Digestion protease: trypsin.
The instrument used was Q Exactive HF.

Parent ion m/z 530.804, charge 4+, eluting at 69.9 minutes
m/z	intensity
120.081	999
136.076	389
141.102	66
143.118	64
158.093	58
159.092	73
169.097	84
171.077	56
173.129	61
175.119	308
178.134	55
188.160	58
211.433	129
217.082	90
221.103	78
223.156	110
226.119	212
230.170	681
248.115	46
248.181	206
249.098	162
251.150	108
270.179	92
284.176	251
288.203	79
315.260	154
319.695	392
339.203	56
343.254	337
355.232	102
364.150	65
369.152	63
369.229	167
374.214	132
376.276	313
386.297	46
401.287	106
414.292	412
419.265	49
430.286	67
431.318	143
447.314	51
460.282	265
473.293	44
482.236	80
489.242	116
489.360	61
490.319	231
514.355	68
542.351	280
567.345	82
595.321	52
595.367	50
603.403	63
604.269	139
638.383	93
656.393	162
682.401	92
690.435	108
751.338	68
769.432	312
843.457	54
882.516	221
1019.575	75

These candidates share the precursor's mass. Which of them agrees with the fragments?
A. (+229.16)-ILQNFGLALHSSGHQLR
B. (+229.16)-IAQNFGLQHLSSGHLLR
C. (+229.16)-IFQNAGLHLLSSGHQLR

B, which is (+229.16)-IAQNFGLQHLSSGHLLR. Matched b and y ions: 3 for A, 12 for B and 4 for C.

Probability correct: 99%
Assigned peaks:
175.119: y1
288.203: y2
401.287: y3
595.367: y5
682.401: y6
769.432: y7
882.516: y8
1019.575: y9
343.254: b1
414.292: b2
542.351: b3
656.393: b4
158.093: y1-NH3
638.383: b4-H2O
843.457: b6-NH3
315.260: a1
386.297: a2
514.355: a3
369.152: internal SSGH
120.081: imm F
230.170: cleaved tag